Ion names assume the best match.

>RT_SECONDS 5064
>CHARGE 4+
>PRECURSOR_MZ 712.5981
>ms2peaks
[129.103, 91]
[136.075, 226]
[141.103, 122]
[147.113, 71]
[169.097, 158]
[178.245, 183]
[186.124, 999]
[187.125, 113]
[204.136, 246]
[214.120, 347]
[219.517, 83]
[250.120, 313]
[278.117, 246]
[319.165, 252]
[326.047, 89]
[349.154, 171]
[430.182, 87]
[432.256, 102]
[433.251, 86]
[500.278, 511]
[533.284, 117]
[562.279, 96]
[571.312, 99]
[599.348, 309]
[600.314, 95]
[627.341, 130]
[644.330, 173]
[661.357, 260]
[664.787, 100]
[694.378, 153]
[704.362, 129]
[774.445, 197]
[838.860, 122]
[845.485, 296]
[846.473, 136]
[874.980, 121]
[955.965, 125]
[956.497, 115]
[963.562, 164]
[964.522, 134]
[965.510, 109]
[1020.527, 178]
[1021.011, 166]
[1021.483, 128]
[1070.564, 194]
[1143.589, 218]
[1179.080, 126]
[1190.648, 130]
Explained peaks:
- y1, 147.113
- y2, 204.136
- y3, 319.165
- y4, 432.256
- y5, 533.284
- y6, 661.357
- y7, 774.445
- y8, 845.485
- y17²⁺, 955.965
- y20²⁺, 1143.589
- y21²⁺, 1179.080
- b2, 214.120
- y1-H2O, 129.103
- y6-NH3, 644.330
- a2, 186.124
- internal NYA, 349.154
- imm(Y), 136.075
- a2 iso1, 187.125
Candidate peptides: {"NVNYAFVEYHQSHDANIALQTLN[+0.9840]GK": "90%"}
PTMs: deamidation on N23
Molecular formula: C126H187N35O41
Precursor mass error: +0.3 ppm
Matched intensity: 47%
Cleavages seen: 12 of 24
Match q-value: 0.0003
Measured neutral mass: 2846.363 Da

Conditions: Sample conditions: organism: Saccharomyces cerevisiae. Peptides were generated by digestion with trypsin. Fragmentation was done with HCD.